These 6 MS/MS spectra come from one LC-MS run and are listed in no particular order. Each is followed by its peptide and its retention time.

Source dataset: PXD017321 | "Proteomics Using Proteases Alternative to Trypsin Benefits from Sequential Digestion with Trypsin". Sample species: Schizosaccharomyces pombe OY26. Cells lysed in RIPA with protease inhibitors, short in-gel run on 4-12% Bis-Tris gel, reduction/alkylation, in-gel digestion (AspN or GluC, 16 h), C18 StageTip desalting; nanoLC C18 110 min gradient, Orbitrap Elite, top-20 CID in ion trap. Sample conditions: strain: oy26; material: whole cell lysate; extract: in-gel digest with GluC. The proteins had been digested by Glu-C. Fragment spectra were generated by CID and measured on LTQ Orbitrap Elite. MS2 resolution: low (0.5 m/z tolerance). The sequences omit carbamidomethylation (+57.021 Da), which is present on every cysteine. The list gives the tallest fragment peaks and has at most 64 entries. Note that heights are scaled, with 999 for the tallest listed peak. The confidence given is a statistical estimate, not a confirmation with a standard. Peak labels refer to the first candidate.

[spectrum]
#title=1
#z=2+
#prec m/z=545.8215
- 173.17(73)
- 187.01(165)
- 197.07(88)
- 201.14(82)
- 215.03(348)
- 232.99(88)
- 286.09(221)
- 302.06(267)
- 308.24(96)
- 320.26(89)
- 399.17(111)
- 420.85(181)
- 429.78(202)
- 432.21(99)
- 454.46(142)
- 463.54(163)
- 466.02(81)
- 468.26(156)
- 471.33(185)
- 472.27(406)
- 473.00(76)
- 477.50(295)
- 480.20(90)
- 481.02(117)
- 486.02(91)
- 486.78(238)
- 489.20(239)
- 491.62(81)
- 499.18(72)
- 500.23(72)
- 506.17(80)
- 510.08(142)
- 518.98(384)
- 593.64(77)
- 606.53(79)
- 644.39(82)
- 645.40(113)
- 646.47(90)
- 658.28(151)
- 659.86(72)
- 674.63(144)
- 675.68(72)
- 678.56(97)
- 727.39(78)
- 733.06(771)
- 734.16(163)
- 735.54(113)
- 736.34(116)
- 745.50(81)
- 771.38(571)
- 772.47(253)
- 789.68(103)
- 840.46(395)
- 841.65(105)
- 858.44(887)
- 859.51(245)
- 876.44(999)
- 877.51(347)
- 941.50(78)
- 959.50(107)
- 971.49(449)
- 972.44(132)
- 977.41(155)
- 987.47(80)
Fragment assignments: 232.99 (y2 +LT), 876.44 (y8), 977.41 (y9 +T), 489.20 (y9^2), 215.03 (b2 +IT), 302.06 (b3 +S), 658.28 (b6 +DKL), 771.38 (b7 +L), 858.44 (b8 +S), 971.49 (b9 +L), 959.50 (y9-H2O), 197.07 (b2-H2O), 399.17 (b4-H2O), 840.46 (b8-H2O), 187.01 (a2), 429.78 (b8^2 or y8-H2O^2), 772.47 (b7 isotope), 841.65 (b8-H2O isotope), 859.51 (b8 isotope), 877.51 (y8 isotope), 972.44 (b9 isotope)
Peptide: ITSDKLLSLT
Chance of being right: 0.99
Other possibilities: none close
RT: 82.8 min

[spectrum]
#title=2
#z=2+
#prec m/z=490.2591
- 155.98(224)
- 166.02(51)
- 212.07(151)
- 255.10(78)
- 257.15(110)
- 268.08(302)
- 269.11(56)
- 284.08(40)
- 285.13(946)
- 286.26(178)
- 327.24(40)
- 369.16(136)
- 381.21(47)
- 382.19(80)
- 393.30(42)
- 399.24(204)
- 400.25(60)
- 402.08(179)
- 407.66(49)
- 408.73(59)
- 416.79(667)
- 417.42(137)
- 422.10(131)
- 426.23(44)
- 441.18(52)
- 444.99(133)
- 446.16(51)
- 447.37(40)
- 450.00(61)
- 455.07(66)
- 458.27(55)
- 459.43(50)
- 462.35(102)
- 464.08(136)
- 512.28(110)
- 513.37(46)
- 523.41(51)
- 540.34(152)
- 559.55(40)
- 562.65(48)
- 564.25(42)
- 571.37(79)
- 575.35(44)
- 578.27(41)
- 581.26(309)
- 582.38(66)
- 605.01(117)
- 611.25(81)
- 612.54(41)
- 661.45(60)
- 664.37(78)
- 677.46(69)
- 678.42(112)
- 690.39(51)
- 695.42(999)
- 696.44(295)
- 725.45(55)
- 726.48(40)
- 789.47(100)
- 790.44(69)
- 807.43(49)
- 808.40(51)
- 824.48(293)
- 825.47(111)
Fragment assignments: 155.98 (y1 +H), 255.10 (y2 +V), 369.16 (y3 +N), 581.26 (y5 +IV), 695.42 (y6 +N), 416.79 (y7^2 +H), 285.13 (b2 +FH), 399.24 (b3 +N), 512.28 (b4 +I), 611.25 (b5 +V), 725.45 (b6 +N), 824.48 (b7 +V), 678.42 (y6-NH3), 381.21 (b3-H2O), 382.19 (b3-NH3), 807.43 (b7-NH3), 257.15 (a2), 400.25 (b3 isotope), 513.37 (b4 isotope), 582.38 (y5 isotope), 696.44 (y6 isotope), 825.47 (b7 isotope)
Peptide: FHNIVNVH
Chance of being right: 0.99
Other possibilities: none close
RT: 50.0 min

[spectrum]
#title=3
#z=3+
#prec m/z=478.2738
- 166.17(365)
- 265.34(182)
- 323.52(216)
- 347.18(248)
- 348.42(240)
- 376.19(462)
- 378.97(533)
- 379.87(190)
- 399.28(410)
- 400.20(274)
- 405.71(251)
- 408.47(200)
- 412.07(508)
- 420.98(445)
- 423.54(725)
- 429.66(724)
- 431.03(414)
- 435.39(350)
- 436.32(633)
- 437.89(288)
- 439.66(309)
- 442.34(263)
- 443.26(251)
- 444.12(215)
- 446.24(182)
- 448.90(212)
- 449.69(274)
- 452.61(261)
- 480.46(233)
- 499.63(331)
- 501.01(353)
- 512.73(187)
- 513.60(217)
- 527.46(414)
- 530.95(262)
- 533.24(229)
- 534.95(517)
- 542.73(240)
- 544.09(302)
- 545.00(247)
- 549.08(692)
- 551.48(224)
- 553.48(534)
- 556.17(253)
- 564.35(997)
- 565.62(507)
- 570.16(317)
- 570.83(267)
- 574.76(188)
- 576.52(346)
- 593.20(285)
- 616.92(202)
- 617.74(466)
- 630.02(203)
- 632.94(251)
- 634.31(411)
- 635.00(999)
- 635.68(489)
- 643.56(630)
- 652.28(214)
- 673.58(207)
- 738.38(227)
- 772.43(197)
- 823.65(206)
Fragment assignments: 166.17 (y1 +F), 436.32 (y4 +AAK), 564.35 (y5 +K), 420.98 (y7^2 +YI), 513.60 (y9^2 +GK), 549.08 (y10^2 +A), 617.74 (y11^2 +H), 593.20 (b7), 378.97 (b8^2 +Y), 435.39 (b9^2 +I), 499.63 (b10^2 +K), 534.95 (b11^2 +A), 634.31 (b13^2 +AK), 423.54 (b13^3), 347.18 (y3-H2O)
Peptide: AGAHAGKYIKAAKF
Chance of being right: 0.99
Other possibilities: none close
RT: 52.0 min

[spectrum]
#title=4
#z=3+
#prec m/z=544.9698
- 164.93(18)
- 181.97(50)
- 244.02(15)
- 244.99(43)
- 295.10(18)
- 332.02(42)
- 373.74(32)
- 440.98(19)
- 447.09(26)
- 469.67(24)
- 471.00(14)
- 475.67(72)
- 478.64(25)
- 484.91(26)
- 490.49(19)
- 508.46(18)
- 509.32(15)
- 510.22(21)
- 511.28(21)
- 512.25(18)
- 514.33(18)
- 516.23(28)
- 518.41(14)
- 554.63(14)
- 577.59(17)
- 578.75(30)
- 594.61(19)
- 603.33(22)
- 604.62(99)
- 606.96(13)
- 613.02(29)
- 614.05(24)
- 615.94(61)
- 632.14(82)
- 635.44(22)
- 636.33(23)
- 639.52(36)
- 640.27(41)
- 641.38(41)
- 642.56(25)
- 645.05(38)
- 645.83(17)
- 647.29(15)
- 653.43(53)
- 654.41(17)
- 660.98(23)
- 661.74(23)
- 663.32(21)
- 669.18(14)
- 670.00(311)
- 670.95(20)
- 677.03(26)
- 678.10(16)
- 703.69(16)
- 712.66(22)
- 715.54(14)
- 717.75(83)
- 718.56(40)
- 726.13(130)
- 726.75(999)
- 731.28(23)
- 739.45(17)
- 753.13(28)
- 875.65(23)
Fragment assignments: 181.97 (y1 +Y), 753.13 (y15^2), 613.02 (b12^2), 641.38 (b13^2 +G), 670.00 (b14^2 +G), 726.75 (b15^2 +L), 632.14 (b13-H2O^2), 717.75 (b15-H2O^2 or b15-NH3^2)
Peptide: KVLKTKDEGGPAGGLY
Chance of being right: 0.99
Other possibilities: none close
RT: 47.5 min

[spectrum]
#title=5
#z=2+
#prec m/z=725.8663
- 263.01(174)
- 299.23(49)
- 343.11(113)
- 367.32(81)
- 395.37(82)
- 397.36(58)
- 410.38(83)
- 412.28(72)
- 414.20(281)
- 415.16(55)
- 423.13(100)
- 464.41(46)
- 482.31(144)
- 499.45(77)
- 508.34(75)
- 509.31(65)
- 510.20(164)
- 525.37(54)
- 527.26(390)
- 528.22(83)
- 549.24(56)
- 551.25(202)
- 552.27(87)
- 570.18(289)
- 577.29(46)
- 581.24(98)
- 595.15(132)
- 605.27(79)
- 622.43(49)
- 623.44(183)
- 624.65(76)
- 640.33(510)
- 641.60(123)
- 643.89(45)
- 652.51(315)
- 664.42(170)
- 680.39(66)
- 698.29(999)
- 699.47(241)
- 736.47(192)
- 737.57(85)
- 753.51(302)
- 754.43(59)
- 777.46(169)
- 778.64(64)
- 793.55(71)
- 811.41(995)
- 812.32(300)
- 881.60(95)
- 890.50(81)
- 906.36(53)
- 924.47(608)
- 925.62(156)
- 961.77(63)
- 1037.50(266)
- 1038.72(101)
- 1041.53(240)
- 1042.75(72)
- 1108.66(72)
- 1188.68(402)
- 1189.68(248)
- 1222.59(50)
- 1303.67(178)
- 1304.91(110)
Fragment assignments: 263.01 (y2 +DE), 570.18 (y4 +CF), 698.29 (y5 +K), 811.41 (y6 +L), 924.47 (y7 +I), 1037.50 (y8 +L), 1108.66 (y9 +A), 1222.59 (y10 +N), 343.11 (b3 +DLN), 414.20 (b4 +A), 527.26 (b5 +L), 640.33 (b6 +I), 753.51 (b7 +L), 881.60 (b8 +K), 1041.53 (b9 +C), 1188.68 (b10 +F), 1303.67 (b11 +D), 652.51 (b11^2), 680.39 (y5-H2O), 906.36 (y7-H2O), 510.20 (b5-NH3), 622.43 (b6-H2O), 736.47 (b7-NH3), 415.16 (b4 isotope), 528.22 (b5 isotope), 699.47 (y5 isotope), 737.57 (b7-NH3 isotope), 754.43 (b7 isotope), 812.32 (y6 isotope), 925.62 (y7 isotope), 1189.68 (b10 isotope)
Peptide: DLNALILKCFDE
Chance of being right: 0.99
Other possibilities: none close
RT: 118.1 min

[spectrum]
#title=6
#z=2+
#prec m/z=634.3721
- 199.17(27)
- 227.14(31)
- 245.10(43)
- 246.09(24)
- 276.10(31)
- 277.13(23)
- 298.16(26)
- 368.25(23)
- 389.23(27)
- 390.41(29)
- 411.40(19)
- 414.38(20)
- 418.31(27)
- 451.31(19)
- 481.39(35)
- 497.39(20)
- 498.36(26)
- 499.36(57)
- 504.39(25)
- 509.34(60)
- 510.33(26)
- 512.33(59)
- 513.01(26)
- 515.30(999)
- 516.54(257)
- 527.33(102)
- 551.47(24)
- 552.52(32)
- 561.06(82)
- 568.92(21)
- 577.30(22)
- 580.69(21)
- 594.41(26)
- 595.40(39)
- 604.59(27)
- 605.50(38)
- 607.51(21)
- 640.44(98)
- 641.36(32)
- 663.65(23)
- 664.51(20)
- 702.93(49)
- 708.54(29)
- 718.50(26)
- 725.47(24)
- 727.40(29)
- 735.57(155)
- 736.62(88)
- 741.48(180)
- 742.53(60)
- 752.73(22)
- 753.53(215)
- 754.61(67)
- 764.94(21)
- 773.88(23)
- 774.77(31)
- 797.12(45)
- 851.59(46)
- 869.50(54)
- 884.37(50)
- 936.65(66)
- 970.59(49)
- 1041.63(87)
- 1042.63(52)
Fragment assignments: 418.31 (y3 +NRE), 515.30 (y4 +P), 741.48 (y6 +LL), 869.50 (y7 +Q), 970.59 (y8 +T), 1041.63 (y9 +A), 227.14 (b2 +LI), 298.16 (b3 +A), 527.33 (b5 +TQ), 640.44 (b6 +L), 753.53 (b7 +L), 561.06 (b10^2 +PNR), 498.36 (y4-NH3), 851.59 (y7-H2O), 509.34 (b5-H2O), 735.57 (b7-H2O), 199.17 (a2), 499.36 (a5), 936.65 (a9), 641.36 (b6 isotope), 736.62 (b7-H2O isotope), 742.53 (y6 isotope), 754.61 (b7 isotope), 1042.63 (y9 isotope)
Peptide: LIATQLLPNRE
Chance of being right: 0.99
Other possibilities: none close
RT: 81.8 min